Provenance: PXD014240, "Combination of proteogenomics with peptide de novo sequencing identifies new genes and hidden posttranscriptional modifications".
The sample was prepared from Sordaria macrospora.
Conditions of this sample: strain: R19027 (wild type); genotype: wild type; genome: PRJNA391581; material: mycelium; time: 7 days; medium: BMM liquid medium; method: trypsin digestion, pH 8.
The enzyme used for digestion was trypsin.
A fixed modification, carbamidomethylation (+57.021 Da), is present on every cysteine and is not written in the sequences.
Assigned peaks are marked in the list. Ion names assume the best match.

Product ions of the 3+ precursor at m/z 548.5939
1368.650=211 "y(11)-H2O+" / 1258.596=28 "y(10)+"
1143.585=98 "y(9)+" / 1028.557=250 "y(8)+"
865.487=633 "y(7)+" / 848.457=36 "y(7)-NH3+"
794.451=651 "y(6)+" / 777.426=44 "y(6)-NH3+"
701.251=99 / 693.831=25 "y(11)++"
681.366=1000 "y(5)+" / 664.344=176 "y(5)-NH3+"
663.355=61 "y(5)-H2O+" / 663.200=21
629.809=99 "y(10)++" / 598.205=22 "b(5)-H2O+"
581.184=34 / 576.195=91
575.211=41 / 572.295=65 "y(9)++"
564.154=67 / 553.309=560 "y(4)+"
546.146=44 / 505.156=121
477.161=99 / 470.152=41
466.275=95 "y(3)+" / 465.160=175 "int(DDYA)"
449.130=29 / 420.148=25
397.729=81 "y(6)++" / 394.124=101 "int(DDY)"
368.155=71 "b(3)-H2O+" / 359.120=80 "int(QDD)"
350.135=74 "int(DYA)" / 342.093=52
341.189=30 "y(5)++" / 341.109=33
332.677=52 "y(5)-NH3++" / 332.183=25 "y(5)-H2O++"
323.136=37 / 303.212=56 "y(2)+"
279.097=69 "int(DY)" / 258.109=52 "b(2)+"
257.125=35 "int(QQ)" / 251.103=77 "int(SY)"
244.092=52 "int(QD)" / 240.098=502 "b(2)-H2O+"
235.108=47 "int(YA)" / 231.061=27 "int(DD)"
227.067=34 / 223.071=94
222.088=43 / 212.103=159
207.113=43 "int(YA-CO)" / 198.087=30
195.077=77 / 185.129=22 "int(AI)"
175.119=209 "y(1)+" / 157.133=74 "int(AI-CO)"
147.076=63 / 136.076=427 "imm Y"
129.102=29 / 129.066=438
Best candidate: EQQDDYAIQSYKR, probability 99%
Mods: none | Formula: C70H106N20O26 | Explained intensity: 78% | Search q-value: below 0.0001 | Species: Sordaria macrospora | Measured neutral mass: 1642.760 Da